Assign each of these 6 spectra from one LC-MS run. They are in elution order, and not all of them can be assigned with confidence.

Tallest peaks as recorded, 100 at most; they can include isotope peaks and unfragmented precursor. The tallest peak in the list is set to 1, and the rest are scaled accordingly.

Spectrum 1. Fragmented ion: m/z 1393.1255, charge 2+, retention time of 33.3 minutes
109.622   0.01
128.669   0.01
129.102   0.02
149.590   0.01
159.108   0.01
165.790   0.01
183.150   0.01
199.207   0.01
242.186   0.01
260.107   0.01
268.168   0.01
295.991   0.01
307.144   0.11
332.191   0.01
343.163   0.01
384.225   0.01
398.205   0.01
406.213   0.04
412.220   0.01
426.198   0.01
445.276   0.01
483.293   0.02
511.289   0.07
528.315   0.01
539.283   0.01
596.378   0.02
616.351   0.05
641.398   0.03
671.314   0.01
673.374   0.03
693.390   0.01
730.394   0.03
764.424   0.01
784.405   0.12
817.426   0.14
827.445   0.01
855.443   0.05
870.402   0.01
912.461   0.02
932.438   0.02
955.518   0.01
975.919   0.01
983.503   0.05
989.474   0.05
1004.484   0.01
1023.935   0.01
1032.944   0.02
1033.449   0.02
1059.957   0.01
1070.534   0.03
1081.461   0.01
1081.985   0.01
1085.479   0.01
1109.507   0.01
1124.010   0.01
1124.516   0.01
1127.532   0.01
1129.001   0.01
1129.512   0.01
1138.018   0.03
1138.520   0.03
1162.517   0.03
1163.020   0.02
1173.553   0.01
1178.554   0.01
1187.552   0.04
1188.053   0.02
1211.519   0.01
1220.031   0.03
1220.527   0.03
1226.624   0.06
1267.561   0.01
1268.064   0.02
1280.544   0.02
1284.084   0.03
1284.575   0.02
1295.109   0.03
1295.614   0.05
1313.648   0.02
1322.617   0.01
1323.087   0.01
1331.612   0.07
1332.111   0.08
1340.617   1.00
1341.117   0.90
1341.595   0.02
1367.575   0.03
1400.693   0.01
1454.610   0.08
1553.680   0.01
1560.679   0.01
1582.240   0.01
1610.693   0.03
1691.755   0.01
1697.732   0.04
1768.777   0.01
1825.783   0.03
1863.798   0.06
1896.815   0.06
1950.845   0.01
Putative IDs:
  TM(+15.99)LC(+57.02)AGDARGQKDSC(+57.02)QGDSGGPLVC(+57.02)K as its M+1 isotope [85%]
  another sequence or form [15%]
Modified residues: oxidation on M2, carbamidomethylation on C4, carbamidomethylation on C15 and carbamidomethylation on C25
Explained peaks: 817.426: y8 | 307.144: y2 | 616.351: y5 | 989.474: y10 | 406.213: y3 | 730.394: y7 | 673.374: y6 | 129.102: y1-H2O

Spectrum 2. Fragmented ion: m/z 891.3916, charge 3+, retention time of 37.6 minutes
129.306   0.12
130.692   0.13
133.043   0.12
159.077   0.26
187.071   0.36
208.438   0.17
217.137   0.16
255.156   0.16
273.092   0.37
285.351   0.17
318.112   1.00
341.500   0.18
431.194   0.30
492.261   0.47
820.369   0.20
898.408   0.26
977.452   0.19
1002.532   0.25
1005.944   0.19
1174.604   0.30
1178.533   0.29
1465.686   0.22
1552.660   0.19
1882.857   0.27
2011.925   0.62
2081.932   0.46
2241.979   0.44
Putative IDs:
  DAMIC(+57.02)AGASGVSSC(+57.02)MGDSGGPLVC(+57.02)K(+57.02)K [65%]
  DAMIC(+57.02)AGASGVSSC(+57.02)MGDSGGPLVC(+57.02)KK(+57.02) [5%]
  another sequence or form [30%]
Too few site-determining ions to place the modification firmly.
Explained peaks, assuming the first: 318.112: b3 | 492.261: y3 | 2081.932: y21 | 2241.979: y22 | 187.071: b2 | 1174.604: y11 | 431.194: b4 | 1882.857: y18 | 159.077: a2 | 898.408: y17^2+ | 1002.532: y9 | 1465.686: y13 | 820.369: y15^2+ | 977.452: y19^2+ | 1005.944: y20^2+ | 133.043: Imm-C(cam)

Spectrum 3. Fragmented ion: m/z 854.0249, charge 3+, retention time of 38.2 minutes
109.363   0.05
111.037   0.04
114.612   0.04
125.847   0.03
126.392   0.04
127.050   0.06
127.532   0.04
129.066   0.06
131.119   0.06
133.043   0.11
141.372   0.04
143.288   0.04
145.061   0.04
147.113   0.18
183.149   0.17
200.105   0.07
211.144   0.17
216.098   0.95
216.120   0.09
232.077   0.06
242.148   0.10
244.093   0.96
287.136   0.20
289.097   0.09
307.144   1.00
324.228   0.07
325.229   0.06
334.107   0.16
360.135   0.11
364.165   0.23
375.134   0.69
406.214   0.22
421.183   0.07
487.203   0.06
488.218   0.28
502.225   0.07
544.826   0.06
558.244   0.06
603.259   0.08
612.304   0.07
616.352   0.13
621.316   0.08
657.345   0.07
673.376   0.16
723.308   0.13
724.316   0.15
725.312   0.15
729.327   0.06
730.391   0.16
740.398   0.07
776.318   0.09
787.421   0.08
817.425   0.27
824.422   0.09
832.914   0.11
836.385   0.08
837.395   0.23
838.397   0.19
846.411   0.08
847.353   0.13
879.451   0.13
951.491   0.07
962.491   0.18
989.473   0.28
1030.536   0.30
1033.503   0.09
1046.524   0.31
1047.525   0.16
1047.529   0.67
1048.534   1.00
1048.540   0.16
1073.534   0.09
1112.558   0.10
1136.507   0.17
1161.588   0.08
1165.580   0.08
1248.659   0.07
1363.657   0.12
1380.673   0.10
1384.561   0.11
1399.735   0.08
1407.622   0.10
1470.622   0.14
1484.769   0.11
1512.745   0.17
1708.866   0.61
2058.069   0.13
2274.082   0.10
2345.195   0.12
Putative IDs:
  (+57.02)-DAMIC(+57.02)AGASGVSSC(+57.02)M(+15.99)GDSGGPLVC(+57.02)K [65%]
  D(+57.02)AMIC(+57.02)AGASGVSSC(+57.02)M(+15.99)GDSGGPLVC(+57.02)K [10%]
  another sequence or form [25%]
Too few site-determining ions to place the modification firmly.
Explained peaks, assuming the first: 307.144: y2 | 244.093: b2 | 216.098: a2 | 375.134: b3 | 989.473: y10 | 488.218: b4 | 817.425: y8 | 406.214: y3 | 287.136: internal AGAS | 147.113: y1 | 1136.507: y11 | 673.376: y6 | 730.391: y7 | 1470.622: y14 | 616.352: y5 | 847.353: b8 | 133.043: Imm-C(cam) | 360.135: internal C(+57.02)AGA | 289.097: internal C(+57.02)AG | 776.318: b7 | 200.105: internal AGA | 145.061: a1

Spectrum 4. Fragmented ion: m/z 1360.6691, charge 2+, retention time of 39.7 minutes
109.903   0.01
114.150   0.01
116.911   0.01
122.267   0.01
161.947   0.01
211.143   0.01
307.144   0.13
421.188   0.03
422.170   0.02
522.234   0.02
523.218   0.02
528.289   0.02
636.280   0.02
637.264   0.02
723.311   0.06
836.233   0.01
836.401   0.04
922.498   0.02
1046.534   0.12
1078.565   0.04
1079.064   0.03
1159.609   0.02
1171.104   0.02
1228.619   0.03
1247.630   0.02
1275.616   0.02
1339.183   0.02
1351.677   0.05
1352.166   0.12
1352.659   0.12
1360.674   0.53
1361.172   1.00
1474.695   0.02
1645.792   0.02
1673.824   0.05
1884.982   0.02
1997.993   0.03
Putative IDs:
  YTN(+0.98)ANTPDRLQQASLPLLSNTNC(+57.02)K [80%]
  YTNAN(+0.98)TPDRLQQASLPLLSNTNC(+57.02)K [15%]
Too few site-determining ions to place the modification firmly.
Explained peaks, assuming the first: 1361.172: p^2+ 13C | 1360.674: p^2+ | 307.144: y2 | 1352.659: p-NH3^2+ 13C | 1046.534: y9 | 1352.166: p-NH3^2+ | 723.311: y6 | 1351.677: p-H2O^2+ | 1078.565: y19^2+ | 836.401: y7 | 421.188: y3 | 1228.619: y22^2+ | 1079.064: y19^2+ 13C | 522.234: y4 | 1474.695: b13 | 636.280: y5 | 1171.104: y21^2+ | 1159.609: y10 | 211.143: internal LP

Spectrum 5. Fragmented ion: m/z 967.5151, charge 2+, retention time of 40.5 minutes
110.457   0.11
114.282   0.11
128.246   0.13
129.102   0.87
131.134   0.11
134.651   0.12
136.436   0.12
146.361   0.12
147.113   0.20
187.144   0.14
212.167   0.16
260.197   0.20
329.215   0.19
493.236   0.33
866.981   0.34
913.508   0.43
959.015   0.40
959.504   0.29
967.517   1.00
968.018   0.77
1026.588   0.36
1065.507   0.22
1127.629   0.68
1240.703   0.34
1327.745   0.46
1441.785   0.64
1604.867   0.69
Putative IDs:
  NSKYNSLTIN(-17.03)NDITLLK [35%]
  NSKYNSLTINN(-17.03)DITLLK [35%]
  another sequence or form [30%]
Too few site-determining ions to place the modification firmly.
Explained peaks, assuming the first: 967.517: p^2+ | 129.102: y1-H2O | 968.018: p^2+ 13C | 1604.867: y14 | 1127.629: y10 | 1441.785: y13 | 1327.745: y12 | 913.508: y8 | 959.015: p-NH3^2+ | 1026.588: y9 | 1240.703: y11 | 866.981: y15^2+ | 493.236: b4 | 147.113: y1 | 260.197: y2

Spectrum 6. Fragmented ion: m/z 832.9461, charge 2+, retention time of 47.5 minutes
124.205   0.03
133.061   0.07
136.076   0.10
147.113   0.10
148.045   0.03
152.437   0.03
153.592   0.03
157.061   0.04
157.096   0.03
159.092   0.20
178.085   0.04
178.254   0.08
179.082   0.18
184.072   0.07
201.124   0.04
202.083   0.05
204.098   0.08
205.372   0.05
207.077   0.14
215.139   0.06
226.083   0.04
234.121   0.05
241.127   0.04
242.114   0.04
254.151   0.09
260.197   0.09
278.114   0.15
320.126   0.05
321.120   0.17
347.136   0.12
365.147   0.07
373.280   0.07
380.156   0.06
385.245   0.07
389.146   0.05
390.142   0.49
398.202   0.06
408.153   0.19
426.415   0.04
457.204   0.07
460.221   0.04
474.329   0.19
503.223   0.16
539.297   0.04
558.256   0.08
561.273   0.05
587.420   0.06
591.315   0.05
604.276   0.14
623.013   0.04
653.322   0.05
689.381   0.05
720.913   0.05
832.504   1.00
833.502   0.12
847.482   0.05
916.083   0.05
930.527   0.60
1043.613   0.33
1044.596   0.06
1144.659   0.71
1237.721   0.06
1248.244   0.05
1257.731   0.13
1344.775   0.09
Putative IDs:
  (+43.01)-YNSLTINNDITLLK [90%]
Modified residues: carbamylation on the N-terminus
Explained peaks: 1144.659: y10 | 930.527: y8 | 390.142: b3-H2O | 1043.613: y9 | 408.153: b3 | 474.329: y4 | 179.082: a1 | 321.120: b2 | 503.223: b4-H2O | 604.276: b5-H2O | 207.077: b1 | 1257.731: y11 | 136.076: Imm-Y | 147.113: y1 | 1344.775: y12 | 260.197: y2 | 457.204: internal INND | 373.280: y3 | 184.072: internal NS-H2O | 380.156: a3 | 215.139: internal LT | 587.420: y5 | 202.083: internal NS | 720.913: y13-H2O^2+ | 201.124: internal SL

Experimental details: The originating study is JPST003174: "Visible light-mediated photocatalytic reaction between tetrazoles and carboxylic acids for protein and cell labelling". The protein sample was treated with trypsin for digestion. The fragmentation method was HCD.